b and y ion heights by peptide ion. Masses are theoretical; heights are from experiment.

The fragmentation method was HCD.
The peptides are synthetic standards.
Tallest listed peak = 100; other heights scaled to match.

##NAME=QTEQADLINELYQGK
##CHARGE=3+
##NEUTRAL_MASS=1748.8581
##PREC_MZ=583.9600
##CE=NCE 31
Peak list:
147.113 [30] y1
204.134 [49] y2
230.114 [20] b2
332.193 [47] y3
359.156 [15] b3
487.215 [14] b4
495.256 [81] y4
558.252 [10] b5
608.340 [45] y5
673.279 [58] b6
696.362 [3] y12^2
737.383 [45] y6
760.883 [3] y13^2
786.363 [38] b7
851.426 [100] y7
899.447 [4] b8
964.510 [11] y8
1013.490 [1] b9
1077.594 [1] y9

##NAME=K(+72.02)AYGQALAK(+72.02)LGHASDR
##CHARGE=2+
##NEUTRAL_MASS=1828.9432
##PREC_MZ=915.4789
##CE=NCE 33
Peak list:
175.119 [40] y1
272.160 [63] b2
290.146 [7] y2
377.178 [20] y3
435.224 [55] b3
438.235 [7] b8^2
448.215 [36] y4
492.245 [6] b4
585.274 [34] y5
605.831 [5] y11^2
620.304 [13] b5
642.295 [84] y6
669.860 [2] y12^2
691.341 [18] b6
698.371 [10] y13^2
755.379 [60] y7
779.902 [18] y14^2
804.425 [5] b7
815.421 [5] y15^2
875.462 [8] b8
955.496 [58] y8
1026.533 [100] y9
1075.578 [4] b9
1139.617 [74] y10
1210.654 [81] y11
1338.712 [20] y12
1395.734 [67] y13
1453.780 [3] b13
1558.797 [41] y14
1629.834 [11] y15

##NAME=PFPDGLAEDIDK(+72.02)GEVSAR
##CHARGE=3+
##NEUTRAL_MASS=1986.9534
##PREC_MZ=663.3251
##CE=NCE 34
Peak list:
175.119 [75] y1
245.128 [19] b2
246.156 [15] y2
333.188 [35] y3
432.257 [26] y4
561.299 [10] y5
618.321 [100] y6
627.314 [12] b6
698.351 [16] b7
818.437 [38] y7
933.464 [45] y8
942.420 [24] b9
1170.531 [13] b11

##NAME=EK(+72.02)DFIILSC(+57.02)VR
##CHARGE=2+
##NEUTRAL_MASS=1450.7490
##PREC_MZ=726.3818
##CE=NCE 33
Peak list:
175.119 [100] y1
274.187 [9] y2
330.166 [40] b2
353.176 [3] b5^2
434.218 [5] y3
445.193 [42] b3
592.261 [17] b4
705.345 [9] b5
818.429 [6] b6

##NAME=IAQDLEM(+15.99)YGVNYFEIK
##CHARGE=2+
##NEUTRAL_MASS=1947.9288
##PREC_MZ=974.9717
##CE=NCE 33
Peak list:
147.113 [100] y1
185.128 [29] b2
260.197 [46] y2
313.187 [21] b3
428.214 [80] b4
541.298 [5] b5
670.341 [7] b6
817.376 [5] b7

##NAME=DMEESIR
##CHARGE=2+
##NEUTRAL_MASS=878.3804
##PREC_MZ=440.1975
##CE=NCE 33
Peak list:
175.119 [27] y1
247.075 [11] b2
288.203 [6] y2
375.235 [32] y3
376.117 [1] b3
504.278 [49] y4
505.160 [1] b4
633.320 [100] y5
764.361 [2] y6

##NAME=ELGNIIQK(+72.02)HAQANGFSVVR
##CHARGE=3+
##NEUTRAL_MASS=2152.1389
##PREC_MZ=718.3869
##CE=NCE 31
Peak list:
175.119 [42] y1
243.134 [34] b2
274.187 [5] y2
300.155 [11] b3
304.182 [2] y5^2
373.256 [10] y3
414.198 [25] b4
425.233 [3] y8^2
460.288 [12] y4
527.282 [21] b5
588.822 [1] b10^2
593.310 [10] y11^2
607.356 [15] y5
640.366 [4] b6
664.378 [100] y6
757.397 [2] y13^2
778.421 [15] y7
849.458 [13] y8
927.503 [2] y16^2
977.516 [9] y9
1375.733 [1] b12

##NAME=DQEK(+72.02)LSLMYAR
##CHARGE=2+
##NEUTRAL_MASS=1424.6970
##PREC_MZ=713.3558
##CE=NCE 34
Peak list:
175.119 [36] y1
244.093 [38] b2
246.156 [9] y2
373.135 [16] b3
409.219 [20] y3
427.234 [18] y7^2
540.260 [19] y4
573.251 [7] b4
653.344 [21] y5
740.376 [100] y6
853.460 [87] y7
1053.576 [40] y8
1182.619 [59] y9
1251.593 [4] b10

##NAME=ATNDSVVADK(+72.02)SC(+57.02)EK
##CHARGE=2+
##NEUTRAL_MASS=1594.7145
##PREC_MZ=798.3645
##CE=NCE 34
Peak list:
147.113 [93] y1
173.092 [100] b2
276.155 [45] y2
287.135 [24] b3
402.162 [100] b4
489.194 [46] b5
588.262 [37] b6
687.331 [13] b7
838.361 [28] y6

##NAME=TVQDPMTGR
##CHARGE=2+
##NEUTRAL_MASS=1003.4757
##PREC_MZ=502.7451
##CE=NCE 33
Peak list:
175.119 [11] y1
201.123 [13] b2
232.140 [3] y2
281.144 [10] y5^2
329.182 [2] b3
333.188 [6] y3
338.658 [1] y6^2
402.687 [1] y7^2
444.209 [1] b4
464.229 [4] y4
561.281 [100] y5
676.308 [14] y6
804.367 [34] y7
903.435 [1] y8

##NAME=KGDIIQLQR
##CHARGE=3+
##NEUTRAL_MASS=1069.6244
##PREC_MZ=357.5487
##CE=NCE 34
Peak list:
175.119 [100] y1
186.124 [5] b2
264.163 [1] b5^2
301.151 [33] b3
303.178 [22] y2
414.235 [41] b4
416.262 [38] y3
544.320 [31] y4

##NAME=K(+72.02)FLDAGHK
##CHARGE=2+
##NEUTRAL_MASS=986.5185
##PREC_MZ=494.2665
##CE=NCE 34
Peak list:
147.113 [11] y1
284.172 [23] y2
320.674 [1] y6^2
341.193 [16] y3
348.192 [29] b2
412.230 [53] y4
421.214 [1] b7^2
461.276 [14] b3
527.257 [40] y5
576.303 [5] b4
640.341 [100] y6
647.340 [1] b5
704.361 [1] b6
787.410 [70] y7
841.420 [2] b7

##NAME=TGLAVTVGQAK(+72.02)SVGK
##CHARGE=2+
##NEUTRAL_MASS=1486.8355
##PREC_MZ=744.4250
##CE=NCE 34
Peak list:
147.113 [11] y1
159.076 [10] b2
204.134 [19] y2
272.160 [85] b3
303.203 [7] y3
343.198 [54] b4
390.235 [32] y4
442.266 [13] b5
543.314 [6] b6
590.351 [20] y5
661.388 [20] y6
789.446 [9] y7
827.462 [2] b9
846.468 [95] y8
898.499 [2] b10
945.536 [41] y9
1046.584 [100] y10
1145.652 [37] y11
1216.690 [20] y12

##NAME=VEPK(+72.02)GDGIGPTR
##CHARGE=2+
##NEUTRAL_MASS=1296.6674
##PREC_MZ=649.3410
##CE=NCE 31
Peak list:
175.119 [10] y1
229.118 [14] b2
276.167 [1] y2
326.171 [2] b3
378.182 [1] b7^2
430.241 [7] y4
486.759 [2] y9^2
526.287 [4] b4
535.285 [100] y10^2
543.325 [1] y5
600.346 [7] y6
715.373 [3] y7
772.395 [18] y8
868.441 [1] b8
972.511 [4] y9
1069.564 [27] y10
1198.606 [1] y11